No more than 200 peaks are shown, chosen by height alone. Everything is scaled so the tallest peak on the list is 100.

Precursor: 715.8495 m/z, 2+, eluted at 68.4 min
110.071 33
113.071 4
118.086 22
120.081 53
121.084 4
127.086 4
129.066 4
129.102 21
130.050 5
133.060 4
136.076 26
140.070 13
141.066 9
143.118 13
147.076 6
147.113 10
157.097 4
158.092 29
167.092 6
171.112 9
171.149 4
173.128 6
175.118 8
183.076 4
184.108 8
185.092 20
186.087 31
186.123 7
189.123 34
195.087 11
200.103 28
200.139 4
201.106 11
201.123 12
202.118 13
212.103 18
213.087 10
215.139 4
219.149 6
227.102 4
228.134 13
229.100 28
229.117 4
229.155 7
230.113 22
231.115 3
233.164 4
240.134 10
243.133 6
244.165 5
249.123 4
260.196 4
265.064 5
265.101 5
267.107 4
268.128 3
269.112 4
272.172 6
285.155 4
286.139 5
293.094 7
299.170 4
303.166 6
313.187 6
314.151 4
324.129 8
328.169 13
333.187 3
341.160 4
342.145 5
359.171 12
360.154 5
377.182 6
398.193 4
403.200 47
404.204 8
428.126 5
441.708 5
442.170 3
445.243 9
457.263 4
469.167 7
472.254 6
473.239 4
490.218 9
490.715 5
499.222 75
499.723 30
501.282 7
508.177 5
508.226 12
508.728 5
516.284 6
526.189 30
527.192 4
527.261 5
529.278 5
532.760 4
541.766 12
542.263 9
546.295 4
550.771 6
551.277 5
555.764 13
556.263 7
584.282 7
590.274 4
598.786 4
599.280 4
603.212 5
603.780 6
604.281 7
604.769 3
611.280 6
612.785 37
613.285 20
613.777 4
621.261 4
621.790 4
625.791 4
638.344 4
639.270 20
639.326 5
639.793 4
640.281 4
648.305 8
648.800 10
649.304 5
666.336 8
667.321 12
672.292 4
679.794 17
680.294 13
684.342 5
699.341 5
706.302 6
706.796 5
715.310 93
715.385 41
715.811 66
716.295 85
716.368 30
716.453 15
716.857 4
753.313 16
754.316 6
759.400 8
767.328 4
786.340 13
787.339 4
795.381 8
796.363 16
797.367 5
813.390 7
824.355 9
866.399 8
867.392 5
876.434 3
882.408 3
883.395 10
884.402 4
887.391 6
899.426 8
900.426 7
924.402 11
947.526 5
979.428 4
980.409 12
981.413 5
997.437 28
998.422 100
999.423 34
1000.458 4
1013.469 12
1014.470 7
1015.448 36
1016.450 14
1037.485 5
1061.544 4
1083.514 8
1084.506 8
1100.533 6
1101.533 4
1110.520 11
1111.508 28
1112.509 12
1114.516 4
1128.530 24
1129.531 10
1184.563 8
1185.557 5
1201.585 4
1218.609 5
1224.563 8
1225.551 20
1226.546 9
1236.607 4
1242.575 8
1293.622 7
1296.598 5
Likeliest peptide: QTFIGHESDINAV, near certain
Calculated mass: 1429.6838 Da; Precursor mass error: +0.5 ppm; Matched intensity: 48%; Backbone bonds with an ion: 8 of 12; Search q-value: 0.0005; Protein match: Guanine nucleotide-binding protein G(I)/G(S)/G(T) subunit beta-2 (GNB2, P11017); Protein positions: 220-232; Organism: Bos taurus; Cleavage: one end was not made by the enzyme
Assignments: 110.071 immonium H, 118.086 y1, 120.081 immonium F, 121.084 immonium F M+1, 158.092 internal-NA-CO, 167.092 internal-GH-CO, 171.112 y2-H2O, 186.087 internal-NA, 189.123 y2, 195.087 internal-GH, 200.139 internal-IN-CO, 201.123 internal-DI-CO, 202.118 a2, 212.103 b2-H2O, 213.087 b2-NH3, 228.134 internal-IN, 229.117 internal-DI, 230.113 b2, 231.115 internal-TF-H2O, 249.123 internal-TF, 267.107 internal-HE, 285.155 y3-H2O, 286.139 y3-NH3, 299.170 internal-INA, 303.166 y3, 324.129 internal-GHE, 359.171 b3-H2O, 360.154 b3-NH3, 377.182 b3, 398.193 b7-H2O++, 441.708 b8-H2O++, 469.167 internal-HESD, 472.254 b4-H2O, 473.239 b4-NH3, 499.222 b9-H2O++, 499.723 b9-H2O++ M+1, 508.226 b9++, 508.728 b9++ M+1, 529.278 b5-H2O, 555.764 b10-H2O++, 556.263 b10-H2O++ M+1, 612.785 b11-H2O++, 613.285 b11-H2O++ M+1, 621.790 b11++, 648.305 b12-H2O++, 648.800 b12-NH3++, 649.304 b12-NH3++ M+1, 666.336 b6-H2O, 667.321 b6-NH3, 684.342 b6, 795.381 b7-H2O, 796.363 b7-NH3, 797.367 b7-NH3 M+1, 813.390 b7, 866.399 y8-H2O, 867.392 y8-NH3, 882.408 b8-H2O, 883.395 b8-NH3, 884.402 b8-NH3 M+1, 924.402 y9-NH3, 997.437 b9-H2O, 998.422 b9-NH3, 999.423 b9-NH3 M+1, 1015.448 b9, 1016.450 b9 M+1, 1037.485 y10-NH3, 1100.533 a10, 1101.533 a10 M+1, 1110.520 b10-H2O, 1111.508 b10-NH3, 1112.509 b10-NH3 M+1, 1128.530 b10, 1129.531 b10 M+1, 1184.563 y11-NH3, 1185.557 y11-NH3 M+1, 1201.585 y11, 1224.563 b11-H2O, 1225.551 b11-NH3, 1226.546 b11-NH3 M+1, 1242.575 b11

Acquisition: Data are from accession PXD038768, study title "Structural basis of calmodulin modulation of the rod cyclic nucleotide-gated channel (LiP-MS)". organism=Bos taurus. Sample conditions: material: rod outer segment membranes. Proteins were digested with trypsin. How were the spectra acquired? On Orbitrap Exploris 480, using HCD.